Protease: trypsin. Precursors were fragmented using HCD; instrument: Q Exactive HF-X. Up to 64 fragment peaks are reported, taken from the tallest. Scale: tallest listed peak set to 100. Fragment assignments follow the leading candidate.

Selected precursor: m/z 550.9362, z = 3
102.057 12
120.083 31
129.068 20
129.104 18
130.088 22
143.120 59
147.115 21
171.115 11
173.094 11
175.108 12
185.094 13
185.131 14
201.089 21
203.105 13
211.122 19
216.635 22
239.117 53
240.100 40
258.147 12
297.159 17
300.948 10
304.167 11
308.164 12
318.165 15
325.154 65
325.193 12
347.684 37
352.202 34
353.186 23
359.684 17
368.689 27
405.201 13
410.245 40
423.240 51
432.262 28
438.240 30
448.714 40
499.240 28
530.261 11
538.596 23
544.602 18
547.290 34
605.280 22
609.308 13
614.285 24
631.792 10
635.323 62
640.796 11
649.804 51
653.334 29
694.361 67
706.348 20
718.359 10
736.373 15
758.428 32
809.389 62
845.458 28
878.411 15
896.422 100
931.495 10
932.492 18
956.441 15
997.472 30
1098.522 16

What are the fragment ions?
147.115 is y1, 432.262 is y3, 216.635 is y3^2, 547.290 is y4, 694.361 is y5, 347.684 is y5^2, 809.389 is y6, 405.201 is y6^2, 896.422 is y7, 448.714 is y7^2, 997.472 is y8, 499.240 is y8^2, 1098.522 is y9, 614.285 is y10^2, 649.804 is y11^2, 706.348 is y12^2, 240.100 is b2, 353.186 is b3, 129.104 is y1-18, 130.088 is y1-17, 258.147 is y2-18, 530.261 is y4-17, 878.411 is y7-18, 605.280 is y10-18^2, 640.796 is y11-18^2, 325.193 is a3, 173.094 is int(AE-28), 175.108 is int(TT-28), 185.094 is int(TT-18), 185.131 is int(IA), 201.089 is int(AE), 203.105 is int(TT), 102.057 is imm E, 120.083 is imm F

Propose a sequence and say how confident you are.
(pyro)-QQIAETTSDFDREK (0.90)

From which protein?
Chaperonin GroEL (groL, A0AB35G257, Leuconostoc gelidum), residues 349 to 362 (not unique: other genes encoding it, 2).

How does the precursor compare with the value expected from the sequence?
The calculated value is m/z 550.9250, and the resulting error is +20.3 ppm.